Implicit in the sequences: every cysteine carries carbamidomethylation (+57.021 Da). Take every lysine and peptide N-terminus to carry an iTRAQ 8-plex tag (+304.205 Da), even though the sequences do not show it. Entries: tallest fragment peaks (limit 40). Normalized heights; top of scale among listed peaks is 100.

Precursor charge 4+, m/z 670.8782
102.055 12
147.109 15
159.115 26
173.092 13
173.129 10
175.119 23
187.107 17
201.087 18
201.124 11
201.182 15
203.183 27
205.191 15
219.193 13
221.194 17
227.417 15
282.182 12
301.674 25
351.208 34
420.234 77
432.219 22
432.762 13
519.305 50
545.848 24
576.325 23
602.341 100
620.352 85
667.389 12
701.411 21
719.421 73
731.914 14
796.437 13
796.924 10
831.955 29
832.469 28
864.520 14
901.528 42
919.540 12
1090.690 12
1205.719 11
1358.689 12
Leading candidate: DVTVLSVAEEQDLLKQER
Estimated confidence: 99%
Runners-up: none in contention
Precursor mass error: -2.5 ppm
Explained intensity: 72%
Residues the ladder does not order: L5-S6, Q16-E17
What each peak is:
mz,ion
102.055,E immonium
173.092,internal AE-CO
173.129,internal VT-CO
175.119,y1
187.107,internal SV
201.087,internal AE
201.124,internal VT
420.234,b1
432.219,y3
432.762,y4++
519.305,b2
545.848,y6++
602.341,b3-H2O
620.352,b3
667.389,y8++
701.411,b4-H2O
719.421,b4
731.914,y9++
796.437,y10++
831.955,y11++
864.520,y4
901.528,b6-H2O
919.540,b6
1090.690,y6
1205.719,y7

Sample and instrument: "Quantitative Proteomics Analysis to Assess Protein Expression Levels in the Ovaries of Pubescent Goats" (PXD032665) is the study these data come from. The sample material stems from Capra hircus. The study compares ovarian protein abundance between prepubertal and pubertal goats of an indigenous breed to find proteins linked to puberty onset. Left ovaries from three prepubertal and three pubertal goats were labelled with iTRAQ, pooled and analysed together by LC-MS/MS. Experimental condition: strain: Anhui white goat; material: ovary; itraq mix: prepubertal and pubertal ovaries. Peptides were generated by digestion with trypsin. Mass spectrometer used: Q Exactive HF.